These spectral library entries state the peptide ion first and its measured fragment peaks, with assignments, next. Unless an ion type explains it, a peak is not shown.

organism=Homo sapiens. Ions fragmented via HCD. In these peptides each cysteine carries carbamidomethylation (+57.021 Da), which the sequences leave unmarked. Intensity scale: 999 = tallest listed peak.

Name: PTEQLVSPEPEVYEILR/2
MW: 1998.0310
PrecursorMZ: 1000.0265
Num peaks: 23
175.119 63 y1
199.107 71 b2
258.108 51 int. EQ
310.139 124 b3-H2O
328.150 126 b3
456.209 352 b4
541.298 173 a5
551.282 56 b5-H2O
569.293 396 b5
640.366 73 a6
650.350 49 b6-H2O
668.360 307 b6
693.390 47 y5
737.383 54 b7-H2O
755.394 147 b7
981.485 46 b9
1018.558 185 y8
1147.596 50 y9
1244.652 864 y10
1331.683 999 y11
1430.750 408 y12
1543.843 111 y13
1544.835 120 y13 13C
How sure: firm, 99%